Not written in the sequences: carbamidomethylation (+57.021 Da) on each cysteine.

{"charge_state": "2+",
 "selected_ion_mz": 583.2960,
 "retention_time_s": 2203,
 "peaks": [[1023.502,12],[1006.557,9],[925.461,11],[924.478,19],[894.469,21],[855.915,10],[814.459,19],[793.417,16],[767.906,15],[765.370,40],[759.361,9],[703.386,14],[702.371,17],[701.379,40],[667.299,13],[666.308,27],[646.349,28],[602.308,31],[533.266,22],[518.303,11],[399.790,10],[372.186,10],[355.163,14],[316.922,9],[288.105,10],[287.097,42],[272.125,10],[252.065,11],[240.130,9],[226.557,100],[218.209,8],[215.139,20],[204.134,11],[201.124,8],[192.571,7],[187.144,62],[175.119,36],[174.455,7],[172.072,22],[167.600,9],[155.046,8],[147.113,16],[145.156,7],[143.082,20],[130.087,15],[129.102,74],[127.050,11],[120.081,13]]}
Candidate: AAETFLTQER (99%)
Calculated monoisotopic mass: 1164.5775 Da; Precursor mass error: -0.0 ppm; Backbone bonds with an ion: 6 of 9; Precursor neutral mass: 1164.577 Da; Order taken from the database: T7-E9
Annotated peaks: 120.081 = imm. F | 143.082 = b2+ | 175.119 = y1+ | 272.125 = b3+ | 355.163 = b4-H2O+ | 533.266 = y4+ | 646.349 = y5+ | 793.417 = y6+ | 894.469 = y7+ | 1023.502 = y8+

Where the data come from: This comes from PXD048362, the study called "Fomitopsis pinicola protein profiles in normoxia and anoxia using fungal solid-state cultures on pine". Source species: Fomitopsis pinicola. Digestion: trypsin. Tandem mass spectra were obtained on Orbitrap Exploris 480.